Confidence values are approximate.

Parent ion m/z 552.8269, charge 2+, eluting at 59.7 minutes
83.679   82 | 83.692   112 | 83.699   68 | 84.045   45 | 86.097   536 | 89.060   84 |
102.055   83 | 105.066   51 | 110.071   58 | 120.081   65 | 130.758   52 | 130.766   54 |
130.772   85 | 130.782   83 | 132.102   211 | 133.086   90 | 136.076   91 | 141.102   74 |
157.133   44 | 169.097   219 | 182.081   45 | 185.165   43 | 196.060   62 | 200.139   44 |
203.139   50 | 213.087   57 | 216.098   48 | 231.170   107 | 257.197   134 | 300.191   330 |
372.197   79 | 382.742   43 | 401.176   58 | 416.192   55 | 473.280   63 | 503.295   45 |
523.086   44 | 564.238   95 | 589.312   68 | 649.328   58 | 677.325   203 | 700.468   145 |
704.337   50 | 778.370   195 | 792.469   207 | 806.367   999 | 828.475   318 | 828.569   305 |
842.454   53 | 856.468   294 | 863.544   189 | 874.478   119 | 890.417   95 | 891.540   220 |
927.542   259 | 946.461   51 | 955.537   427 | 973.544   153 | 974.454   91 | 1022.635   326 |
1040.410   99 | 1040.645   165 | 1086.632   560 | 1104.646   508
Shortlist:
#1 EM(+15.99)KSRILVI, 95%
Modifications: oxidation on M2; Formula: C48H89N13O14S; Calculated mass: 1103.6373 Da; Mass error: +1.8 ppm; Backbone bonds with an ion: 4 of 8; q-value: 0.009; From protein: General transcription factor IIH subunit 3 (GTF2H3, Q13889); Species: Homo sapiens; Measured neutral mass: 1103.639 Da; Order not fixed by the main ion series: E1-M2, S4-L7
Explained peaks: immonium E-H2O at 84.045, immonium L/I at 86.097, a1 at 102.055, y1 at 132.102, b2-CH4SO at 213.087, y2 at 231.170, b6-H2O(2+) at 372.197, y6 at 700.468, y7 at 828.569, b7-H2O at 856.468, b7 at 874.478, b8-H2O at 955.537, b8 at 973.544, precursor at 1104.646
Likely also present: REDYIEPAL, charge 2, m/z 553.28; its peaks: y2 at 203.139, y3 at 300.191, b3 at 401.176, b4 at 564.238, b5 at 677.325, b6 at 806.367, b8 at 974.454

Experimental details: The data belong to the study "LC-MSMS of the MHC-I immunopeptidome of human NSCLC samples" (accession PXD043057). The sample is from Homo sapiens. The sample: material: lung tumor tissue; clinical group: non-small cell lung carcinoma; extract: MHC class I immunoprecipitation (W6/32), eluted peptides. Was there a digestion step? No, the peptides were measured without protease treatment. Instrument: orbitrap.